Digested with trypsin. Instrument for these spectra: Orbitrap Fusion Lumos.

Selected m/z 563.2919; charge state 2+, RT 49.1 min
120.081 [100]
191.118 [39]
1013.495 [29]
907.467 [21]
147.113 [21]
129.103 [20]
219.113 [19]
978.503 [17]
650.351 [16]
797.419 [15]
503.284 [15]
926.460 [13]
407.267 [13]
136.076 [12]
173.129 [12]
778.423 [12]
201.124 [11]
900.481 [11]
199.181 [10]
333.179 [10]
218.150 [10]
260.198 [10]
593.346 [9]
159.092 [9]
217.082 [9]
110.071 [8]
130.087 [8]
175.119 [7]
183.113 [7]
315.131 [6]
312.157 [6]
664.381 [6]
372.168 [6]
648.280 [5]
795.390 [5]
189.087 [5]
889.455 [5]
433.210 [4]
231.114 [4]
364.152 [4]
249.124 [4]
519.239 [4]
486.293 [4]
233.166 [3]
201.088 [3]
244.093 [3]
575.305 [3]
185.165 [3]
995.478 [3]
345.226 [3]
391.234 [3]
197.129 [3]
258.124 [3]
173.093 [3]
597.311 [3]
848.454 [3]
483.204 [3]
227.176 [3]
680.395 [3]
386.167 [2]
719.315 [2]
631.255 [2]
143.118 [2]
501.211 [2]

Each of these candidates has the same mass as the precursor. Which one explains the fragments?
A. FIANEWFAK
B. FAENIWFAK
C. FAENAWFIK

C, namely FAENAWFIK.

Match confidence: 0.99
Matched peaks: 147.11 -> y1+, 260.20 -> y2+, 407.27 -> y3+, 593.35 -> y4+, 664.38 -> y5+, 778.42 -> y6+, 907.47 -> y7+, 978.50 -> y8+, 219.11 -> b2+, 719.32 -> b6+, 129.10 -> y1-H2O+, 130.09 -> y1-NH3+, 889.46 -> y7-H2O+, 191.12 -> a2+, 173.09 -> AE-CO internal, 201.09 -> AE internal, 244.09 -> EN internal, 258.12 -> AW internal, 315.13 -> AEN internal, 372.17 -> NAW internal, 386.17 -> AENA internal, 501.21 -> ENAW internal, 519.24 -> NAWF internal, 120.08 -> imm. F, 159.09 -> imm. W
Likely interfering peptide: ISEFFGIDAK, charge 2, m/z 563.79; its peaks: 201.12 -> b2+, 218.15 -> y2+, 333.18 -> y3+, 503.28 -> y5+, 650.35 -> y6+, 797.42 -> y7+, 926.46 -> y8+, 1013.50 -> y9+